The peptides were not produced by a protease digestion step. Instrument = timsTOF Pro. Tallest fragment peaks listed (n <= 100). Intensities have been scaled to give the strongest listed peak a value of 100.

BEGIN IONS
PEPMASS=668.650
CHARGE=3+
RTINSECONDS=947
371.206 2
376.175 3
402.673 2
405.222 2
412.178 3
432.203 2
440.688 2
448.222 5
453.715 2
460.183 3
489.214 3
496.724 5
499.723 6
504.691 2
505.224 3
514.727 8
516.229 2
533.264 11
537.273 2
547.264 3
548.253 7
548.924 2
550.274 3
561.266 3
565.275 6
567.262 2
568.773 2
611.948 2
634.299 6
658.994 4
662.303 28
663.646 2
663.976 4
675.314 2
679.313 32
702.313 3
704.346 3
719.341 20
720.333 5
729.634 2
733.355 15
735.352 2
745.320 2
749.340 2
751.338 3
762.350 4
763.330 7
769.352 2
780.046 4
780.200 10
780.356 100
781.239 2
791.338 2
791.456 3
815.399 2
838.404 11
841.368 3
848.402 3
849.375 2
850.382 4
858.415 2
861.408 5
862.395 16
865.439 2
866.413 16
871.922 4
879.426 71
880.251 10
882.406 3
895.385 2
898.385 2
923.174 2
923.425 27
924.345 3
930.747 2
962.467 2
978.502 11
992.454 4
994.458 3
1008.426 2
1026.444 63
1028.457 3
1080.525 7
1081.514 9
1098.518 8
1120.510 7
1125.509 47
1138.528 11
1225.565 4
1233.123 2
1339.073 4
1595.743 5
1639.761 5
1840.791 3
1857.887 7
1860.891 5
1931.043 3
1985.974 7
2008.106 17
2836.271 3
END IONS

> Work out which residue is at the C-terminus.
Glutamine, Q.

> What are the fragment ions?
405.22 [b4], 453.72 [b9-17^2+], 547.26 [y4-18], 548.25 [y4-17], 561.27 [y10-17^2+], 565.28 [y4], 634.30 [y11-18^2+], 679.31 [y5], 702.31 [b7-17], 719.34 [b7], 720.33 [b14^2+], 762.35 [y6-18], 763.33 [y6-17], 780.36 [y6], 848.40 [b8-18], 849.38 [b8-17], 861.41 [y7-18], 862.40 [y7-17], 866.41 [b8], 871.92 [b16^2+], 879.43 [y7], 923.43 [b9], 978.50 [y8], 1008.43 [b10-18], 1026.44 [b10], 1081.51 [y9], 1120.51 [y10-18], 1125.51 [b11], 1138.53 [y10], 1595.74 [b15], 1857.89 [b17]

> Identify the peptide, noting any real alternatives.
PGHLQEGFGCVVTNRFDQ
Reliability: 0.99
Other contenders: none

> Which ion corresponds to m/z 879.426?
m/z 879.426 represents y7, namely the last 7 residues (VTNRFDQ), charge 1+.